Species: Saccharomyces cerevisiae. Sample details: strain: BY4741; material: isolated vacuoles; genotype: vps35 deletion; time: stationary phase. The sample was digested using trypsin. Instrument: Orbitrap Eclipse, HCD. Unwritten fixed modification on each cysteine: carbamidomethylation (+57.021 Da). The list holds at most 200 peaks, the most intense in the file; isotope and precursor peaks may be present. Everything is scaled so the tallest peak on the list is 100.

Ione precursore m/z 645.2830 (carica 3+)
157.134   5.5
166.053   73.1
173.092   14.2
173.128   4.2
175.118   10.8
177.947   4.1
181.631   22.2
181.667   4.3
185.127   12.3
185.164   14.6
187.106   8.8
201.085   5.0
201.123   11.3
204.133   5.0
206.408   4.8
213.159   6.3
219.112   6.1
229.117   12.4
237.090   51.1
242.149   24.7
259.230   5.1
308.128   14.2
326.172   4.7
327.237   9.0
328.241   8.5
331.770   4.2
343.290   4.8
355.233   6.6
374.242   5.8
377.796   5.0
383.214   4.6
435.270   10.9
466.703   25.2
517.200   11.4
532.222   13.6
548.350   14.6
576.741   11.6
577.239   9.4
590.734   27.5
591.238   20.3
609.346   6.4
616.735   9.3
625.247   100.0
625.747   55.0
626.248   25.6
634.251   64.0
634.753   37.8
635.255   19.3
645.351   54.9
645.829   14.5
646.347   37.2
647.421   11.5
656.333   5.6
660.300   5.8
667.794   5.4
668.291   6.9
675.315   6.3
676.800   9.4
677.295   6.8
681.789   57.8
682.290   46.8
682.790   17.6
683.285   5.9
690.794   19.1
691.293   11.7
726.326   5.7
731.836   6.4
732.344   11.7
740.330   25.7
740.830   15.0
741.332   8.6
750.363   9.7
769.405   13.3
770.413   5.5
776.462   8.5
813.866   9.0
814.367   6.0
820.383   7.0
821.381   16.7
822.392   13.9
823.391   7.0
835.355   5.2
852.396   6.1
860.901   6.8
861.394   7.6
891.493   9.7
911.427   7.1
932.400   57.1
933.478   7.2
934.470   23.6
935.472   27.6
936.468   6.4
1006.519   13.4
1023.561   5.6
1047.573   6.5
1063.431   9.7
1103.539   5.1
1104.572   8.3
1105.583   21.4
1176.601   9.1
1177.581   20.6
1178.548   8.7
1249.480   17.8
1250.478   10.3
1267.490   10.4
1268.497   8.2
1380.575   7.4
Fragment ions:
y1	166.05
y2	237.09
y3	308.13
b9++	517.20
b10++	590.73
b11	1267.49
b11++	634.25
b12	1380.58
b12++	690.79
b13++	740.33
b14++	813.87
y2-CH4SO	173.09
b11-H2O	1249.48
b11-H2O++	625.25
b12-H2O++	681.79
a2	187.11
internal SI-CO	173.13
internal IV-CO	185.16
internal SI	201.12
internal IV	213.16
internal FA	219.11
b10++ iso1	591.24
b11-H2O++ iso1	625.75
b11-H2O++ iso2	626.25
b11++ iso1	634.75
b11++ iso2	635.26
b12-H2O++ iso1	682.29
b12-H2O++ iso2	682.79
b12-H2O++ iso3	683.29
b12++ iso1	691.29
b13++ iso1	740.83
b13++ iso2	741.33
b14++ iso1	814.37
b11-H2O iso1	1250.48
b11 iso1	1268.50
Peptide call: DVHDGHEENFSIVFAAM(ox) [0.99]
Modified residues: oxidation on M17
Chemical formula: C84H120N22O29S
Mass error: -2.1 ppm
Matched intensity: 51%
Backbone bonds with an ion: 8 of 16
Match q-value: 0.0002
Neutral mass: 1932.827 Da